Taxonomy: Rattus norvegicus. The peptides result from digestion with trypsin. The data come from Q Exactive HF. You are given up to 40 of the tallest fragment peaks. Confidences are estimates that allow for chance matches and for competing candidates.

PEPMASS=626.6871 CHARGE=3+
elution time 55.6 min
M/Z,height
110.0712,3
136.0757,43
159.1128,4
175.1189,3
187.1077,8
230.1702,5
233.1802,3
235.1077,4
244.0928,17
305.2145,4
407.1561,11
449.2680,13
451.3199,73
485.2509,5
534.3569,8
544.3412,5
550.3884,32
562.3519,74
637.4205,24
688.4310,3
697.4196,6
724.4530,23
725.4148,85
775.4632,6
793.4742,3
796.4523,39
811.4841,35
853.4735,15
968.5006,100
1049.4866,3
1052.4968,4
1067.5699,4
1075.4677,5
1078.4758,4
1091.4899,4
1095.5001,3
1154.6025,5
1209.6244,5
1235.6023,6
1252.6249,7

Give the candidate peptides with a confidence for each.
(tmtpro)-GSIYAGDVSSSVK(tmtpro) (prob. 0.99)

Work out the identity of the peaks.
imm. Y = 136.0757 | internal VS-CO = 159.1128 | internal VS = 187.1077 | internal YA = 235.1077 | internal AGD = 244.0928 | intact tag = 305.2145 | internal YAGD = 407.1561 | b_2 = 449.2680 | y_1 = 451.3199 | a_3 = 534.3569 | b_3-H2O = 544.3412 | y_2 = 550.3884 | b_3 = 562.3519 | y_3 = 637.4205 | a_4 = 697.4196 | y_4 = 724.4530 | b_4 = 725.4148 | y_5-H2O = 793.4742 | b_5 = 796.4523 | y_5 = 811.4841 | b_6 = 853.4735 | b_7 = 968.5006 | b_8 = 1067.5699 | b_9 = 1154.6025

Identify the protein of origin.
Adhesion G protein-coupled receptor L1 (Adgrl1, O88917), residues 563 to 575.

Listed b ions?
b2, b3, b4, b5, b6, b7, b8 and b9.

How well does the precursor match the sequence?
Computed m/z 626.6870, giving +0.2 ppm error.